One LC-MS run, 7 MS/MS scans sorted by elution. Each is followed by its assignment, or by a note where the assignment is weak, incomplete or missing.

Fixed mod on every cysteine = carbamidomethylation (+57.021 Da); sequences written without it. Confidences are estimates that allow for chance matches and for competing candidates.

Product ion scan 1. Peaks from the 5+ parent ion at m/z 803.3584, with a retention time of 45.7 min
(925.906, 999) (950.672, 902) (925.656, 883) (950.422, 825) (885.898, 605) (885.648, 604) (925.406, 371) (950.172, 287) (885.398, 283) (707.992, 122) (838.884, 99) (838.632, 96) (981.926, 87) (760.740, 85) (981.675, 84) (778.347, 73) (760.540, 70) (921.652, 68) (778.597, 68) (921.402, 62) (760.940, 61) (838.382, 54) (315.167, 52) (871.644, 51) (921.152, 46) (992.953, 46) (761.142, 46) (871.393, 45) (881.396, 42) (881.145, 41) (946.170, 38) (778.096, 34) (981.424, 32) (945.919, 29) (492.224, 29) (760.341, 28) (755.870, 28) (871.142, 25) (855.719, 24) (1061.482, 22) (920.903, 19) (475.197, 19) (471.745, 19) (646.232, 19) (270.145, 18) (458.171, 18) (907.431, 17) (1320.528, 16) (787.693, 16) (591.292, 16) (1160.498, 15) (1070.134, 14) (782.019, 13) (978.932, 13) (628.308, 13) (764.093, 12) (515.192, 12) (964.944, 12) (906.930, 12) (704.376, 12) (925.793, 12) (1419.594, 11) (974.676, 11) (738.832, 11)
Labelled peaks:
mz,ion
492.224,y4
591.292,y5 +V
704.376,y6 +L
471.745,y8 2+ +HT
755.870,y13 2+
906.930,y16 2+ +SSQ
992.953,y18 2+ +GD
1061.482,y19 2+ +H
707.992,y19 3+
855.719,y23 3+
315.167,b3 +TNV
475.197,b4 +C
760.341,b14 2+
458.171,b4-NH3
515.192,b5-NH3
646.232,b6-NH3
907.431,y16 2+ 13C
Leading candidate: TNVCGMIQGTRDDADWAHGDSSQPEQVDHTLVGQCK (prob. 0.90)
Cleavages seen: 12 of 35; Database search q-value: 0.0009; Protein's organism: Mus musculus; Stretches of unproven order: T1-V3, G5-D13, D15-A17, G19-D20, S21-Q23, P24-D28, H29-T30, G33-K36

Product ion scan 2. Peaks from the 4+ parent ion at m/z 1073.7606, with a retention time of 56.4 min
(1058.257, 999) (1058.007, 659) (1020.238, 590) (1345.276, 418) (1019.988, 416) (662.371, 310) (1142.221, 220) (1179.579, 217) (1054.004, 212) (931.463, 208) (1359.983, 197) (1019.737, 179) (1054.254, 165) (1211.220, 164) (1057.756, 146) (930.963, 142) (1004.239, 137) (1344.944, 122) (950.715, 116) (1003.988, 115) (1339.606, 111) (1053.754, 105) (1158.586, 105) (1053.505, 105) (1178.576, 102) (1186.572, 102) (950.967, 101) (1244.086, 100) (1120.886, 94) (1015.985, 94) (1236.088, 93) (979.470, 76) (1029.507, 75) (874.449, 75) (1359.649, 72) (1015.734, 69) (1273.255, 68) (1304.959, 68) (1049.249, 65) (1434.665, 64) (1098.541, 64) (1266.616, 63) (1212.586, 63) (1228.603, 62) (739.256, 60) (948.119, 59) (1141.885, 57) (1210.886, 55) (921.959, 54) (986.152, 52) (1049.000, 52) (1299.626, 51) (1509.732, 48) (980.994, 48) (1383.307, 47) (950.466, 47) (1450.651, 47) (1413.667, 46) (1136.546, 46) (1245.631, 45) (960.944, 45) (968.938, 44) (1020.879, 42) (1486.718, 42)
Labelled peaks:
mz,ion
662.371,y6
874.449,y8 +PD
1186.572,y21 2+
1244.086,y22 2+ +D
1141.885,y30 3+
1179.579,y31 3+ +L
1228.603,y32 3+ +F
1266.616,y33 3+ +N
1304.959,y34 3+ +D
1019.737,y35 4+ +Y
1434.665,b12
960.944,b16 2+
1210.886,b31 3+
1344.944,b35 3+
1299.626,y23-NH3 2+
739.256,b6-NH3
1057.756,prec-CH4SO 4+
1019.988,y35 4+ 13C
1020.238,y35 4+ 13C2
1058.007,prec-CH4SO 4+ 13C
1058.257,prec-CH4SO 4+ 13C2
1142.221,y30 3+ 13C
1211.220,b31 3+ 13C
1345.276,b35 3+ 13C
Leading candidate: TDYDNFLMAHLINEKDGETFQLM[+15.9949]GLYGREPDLSSDIK (prob. 0.60); or TDYDNFLM[+15.9949]AHLINEKDGETFQLMGLYGREPDLSSDIK (prob. 0.30)
These differ only in where the modification sits.

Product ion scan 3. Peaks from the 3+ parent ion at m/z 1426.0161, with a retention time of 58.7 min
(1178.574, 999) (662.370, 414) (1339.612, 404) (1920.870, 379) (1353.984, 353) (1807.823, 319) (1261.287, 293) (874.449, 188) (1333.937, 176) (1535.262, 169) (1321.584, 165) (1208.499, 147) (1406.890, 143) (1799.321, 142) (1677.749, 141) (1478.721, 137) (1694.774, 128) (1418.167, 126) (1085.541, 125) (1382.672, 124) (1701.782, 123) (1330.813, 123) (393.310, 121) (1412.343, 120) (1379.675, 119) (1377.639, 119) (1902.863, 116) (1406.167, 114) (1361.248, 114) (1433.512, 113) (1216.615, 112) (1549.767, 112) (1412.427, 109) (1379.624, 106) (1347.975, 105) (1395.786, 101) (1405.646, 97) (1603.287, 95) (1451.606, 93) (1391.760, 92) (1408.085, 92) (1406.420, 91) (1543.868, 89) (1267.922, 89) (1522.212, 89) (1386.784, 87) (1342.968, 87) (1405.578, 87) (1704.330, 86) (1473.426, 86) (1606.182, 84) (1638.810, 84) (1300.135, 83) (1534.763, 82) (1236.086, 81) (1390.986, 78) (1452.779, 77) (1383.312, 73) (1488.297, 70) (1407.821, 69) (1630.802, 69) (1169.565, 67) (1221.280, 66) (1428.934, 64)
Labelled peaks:
mz,ion
662.370,y6
874.449,y8 +PD
1216.615,y11 +GRE
1379.675,y12 +Y
1549.767,y14 +GL
1085.541,y19 2+
1178.574,y21 2+ +GE
1236.086,y22 2+ +D
1300.135,y23 2+ +K
1534.763,y27 2+
1603.287,y28 2+ +H
1638.810,y29 2+ +A
1704.330,y30 2+ +M
1353.984,y35 3+
1208.499,b10
1321.584,b11 +L
1677.749,b14 +INE
1920.870,b16 +KD
1701.782,b29 2+
1807.823,b31 2+ +PD
1169.565,y21-H2O 2+
1902.863,b16-H2O
1799.321,b31-NH3 2+
1535.262,y27 2+ 13C
Leading candidate: TDYDNFLMAHLINEKDGETFQLMGLYGREPDLSSDIK (prob. 0.90)
Cleavages seen: 15 of 36; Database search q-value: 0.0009; Stretches of unproven order: T1-D2, Y3-L7, I12-E14, G17-E18, T19-M23, G24-L25, G27-E29, P30-D31, L32-K37

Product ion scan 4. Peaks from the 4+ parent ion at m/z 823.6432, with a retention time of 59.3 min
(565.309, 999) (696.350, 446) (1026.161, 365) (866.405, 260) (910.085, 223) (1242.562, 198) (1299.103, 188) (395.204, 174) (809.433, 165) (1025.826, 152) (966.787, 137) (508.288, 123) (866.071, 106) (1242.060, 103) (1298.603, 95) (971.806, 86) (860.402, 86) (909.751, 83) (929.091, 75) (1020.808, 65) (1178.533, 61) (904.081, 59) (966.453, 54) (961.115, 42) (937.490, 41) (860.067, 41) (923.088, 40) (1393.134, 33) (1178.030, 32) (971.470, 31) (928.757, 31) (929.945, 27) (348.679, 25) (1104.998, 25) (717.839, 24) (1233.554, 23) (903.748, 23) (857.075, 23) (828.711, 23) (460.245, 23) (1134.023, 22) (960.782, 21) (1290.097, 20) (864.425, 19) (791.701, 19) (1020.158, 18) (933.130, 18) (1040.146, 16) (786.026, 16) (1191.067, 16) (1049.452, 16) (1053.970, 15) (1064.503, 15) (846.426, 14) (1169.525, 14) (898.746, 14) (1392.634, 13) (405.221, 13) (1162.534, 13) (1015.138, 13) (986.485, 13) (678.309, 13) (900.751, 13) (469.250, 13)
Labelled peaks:
mz,ion
395.204,y3 +YGR
508.288,y4 +L
565.309,y5 +G
696.350,y6 +M
348.679,y6 2+
809.433,y7 +L
405.221,y7 2+
937.490,y8 +Q
469.250,y8 2+
933.130,y24 3+
971.470,y25 3+ +D
1025.826,y26 3+ +Y
717.839,b12 2+
1053.970,b18 2+
1178.030,b20 2+ +TF
1242.060,b21 2+ +Q
1298.603,b22 2+ +L
866.071,b22 3+
909.751,b23 3+ +M
1392.634,b24 2+ +G
928.757,b24 3+
966.453,b25 3+ +L
1020.808,b26 3+ +Y
1169.525,b20-NH3 2+
1233.554,b21-NH3 2+
1290.097,b22-NH3 2+
866.405,b22 3+ 13C
910.085,b23 3+ 13C
929.091,b24 3+ 13C
966.787,b25 3+ 13C
971.806,y25 3+ 13C
1026.161,y26 3+ 13C
1178.533,b20 2+ 13C
1242.562,b21 2+ 13C
1299.103,b22 2+ 13C
1393.134,b24 2+ 13C
Leading candidate: TDYDNFLMAHLINEKDGETFQLMGLYGR (prob. 0.90)
Cleavages seen: 12 of 27; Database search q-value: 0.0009; Stretches of unproven order: T1-D2, N5-I12, N13-E18, T19-F20, G27-R28

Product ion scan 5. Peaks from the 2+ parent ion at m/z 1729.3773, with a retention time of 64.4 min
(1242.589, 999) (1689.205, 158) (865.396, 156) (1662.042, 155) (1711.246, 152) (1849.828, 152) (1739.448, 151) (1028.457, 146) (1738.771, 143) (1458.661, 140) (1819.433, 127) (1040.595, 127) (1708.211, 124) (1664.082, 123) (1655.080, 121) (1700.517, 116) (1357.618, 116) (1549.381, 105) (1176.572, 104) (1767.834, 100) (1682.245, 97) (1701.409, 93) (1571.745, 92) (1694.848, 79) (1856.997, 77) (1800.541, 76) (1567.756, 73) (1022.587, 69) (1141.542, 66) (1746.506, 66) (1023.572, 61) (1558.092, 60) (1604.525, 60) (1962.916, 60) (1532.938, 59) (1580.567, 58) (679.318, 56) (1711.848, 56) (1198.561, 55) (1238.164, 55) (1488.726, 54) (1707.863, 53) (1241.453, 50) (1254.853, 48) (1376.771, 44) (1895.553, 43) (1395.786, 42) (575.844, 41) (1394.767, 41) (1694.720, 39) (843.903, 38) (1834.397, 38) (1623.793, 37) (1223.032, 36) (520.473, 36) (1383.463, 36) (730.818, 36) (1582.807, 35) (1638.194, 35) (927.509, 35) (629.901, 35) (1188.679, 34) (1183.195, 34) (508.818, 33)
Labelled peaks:
mz,ion
679.318,y5
865.396,y6 +W
1028.457,y7 +Y
1141.542,y8 +L
1242.589,y9 +T
1357.618,y10 +D
1458.661,y11 +T
1571.745,y12 +L
1849.828,y14 +DY
1962.916,y15 +I
1040.595,b10
1022.587,b10-H2O
1023.572,b10-NH3
1376.771,b14-H2O
Leading candidate: VLIASSNLLEPSGITIDYLTDTLYWCDTKR (prob. 0.90)
Cleavages seen: 11 of 29; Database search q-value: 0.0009; Protein's organism: Mus musculus; Stretches of unproven order: V1-E10, P11-T15, D17-Y18, C26-R30

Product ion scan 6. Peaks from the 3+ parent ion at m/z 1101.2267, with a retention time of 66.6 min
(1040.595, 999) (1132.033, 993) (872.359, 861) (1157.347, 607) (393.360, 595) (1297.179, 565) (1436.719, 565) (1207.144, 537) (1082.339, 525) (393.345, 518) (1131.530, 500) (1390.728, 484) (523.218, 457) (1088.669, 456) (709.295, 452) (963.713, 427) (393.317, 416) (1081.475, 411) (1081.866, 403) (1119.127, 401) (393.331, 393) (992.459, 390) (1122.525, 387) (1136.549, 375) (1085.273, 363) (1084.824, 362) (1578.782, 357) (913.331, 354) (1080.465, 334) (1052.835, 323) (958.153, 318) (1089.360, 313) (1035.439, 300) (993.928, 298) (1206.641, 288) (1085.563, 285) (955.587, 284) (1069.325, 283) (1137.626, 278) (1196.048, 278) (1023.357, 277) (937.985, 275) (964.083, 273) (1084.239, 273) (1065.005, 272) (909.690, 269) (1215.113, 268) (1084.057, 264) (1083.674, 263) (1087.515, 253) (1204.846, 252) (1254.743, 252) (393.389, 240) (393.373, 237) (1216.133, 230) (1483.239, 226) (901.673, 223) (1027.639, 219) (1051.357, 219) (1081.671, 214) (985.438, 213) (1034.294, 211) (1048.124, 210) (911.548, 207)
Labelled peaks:
mz,ion
523.218,y4
709.295,y5 +W
872.359,y6 +Y
985.438,y7 +L
1131.530,y19 2+
1196.048,y20 2+ +E
911.548,b9
1040.595,b10 +E
1122.525,y19-H2O 2+
1132.033,y19 2+ 13C
Leading candidate: VLIASSNLLEPSGITIDYLTDTLYWCDTK (prob. 0.60)

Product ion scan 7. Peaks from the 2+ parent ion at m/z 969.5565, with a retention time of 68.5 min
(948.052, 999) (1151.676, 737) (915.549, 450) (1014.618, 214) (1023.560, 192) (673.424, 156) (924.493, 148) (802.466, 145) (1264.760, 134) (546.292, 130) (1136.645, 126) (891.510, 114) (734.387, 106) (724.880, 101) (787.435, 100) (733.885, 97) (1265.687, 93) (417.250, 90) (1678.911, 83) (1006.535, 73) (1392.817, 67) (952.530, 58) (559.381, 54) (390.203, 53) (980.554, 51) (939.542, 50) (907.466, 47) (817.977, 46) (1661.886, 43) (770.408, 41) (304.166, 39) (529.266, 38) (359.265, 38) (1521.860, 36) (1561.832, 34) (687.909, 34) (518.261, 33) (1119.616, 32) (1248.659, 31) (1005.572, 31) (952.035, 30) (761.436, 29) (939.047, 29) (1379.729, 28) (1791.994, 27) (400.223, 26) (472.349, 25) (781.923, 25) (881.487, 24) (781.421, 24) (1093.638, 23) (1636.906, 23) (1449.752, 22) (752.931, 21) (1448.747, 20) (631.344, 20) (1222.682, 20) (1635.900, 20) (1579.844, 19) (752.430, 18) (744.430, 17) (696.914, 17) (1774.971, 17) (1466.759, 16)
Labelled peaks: no ion series assigned
Leading candidate: unassigned

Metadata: Species: Mus musculus. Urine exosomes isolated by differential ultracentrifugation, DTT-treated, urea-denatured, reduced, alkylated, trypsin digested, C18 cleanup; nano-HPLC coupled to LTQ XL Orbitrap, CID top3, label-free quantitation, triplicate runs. The sample: genotype: humanized sickle cell disease (Townes); material: urinary exosomes. Protein cleavage by trypsin. The peptide ions were fragmented by CID.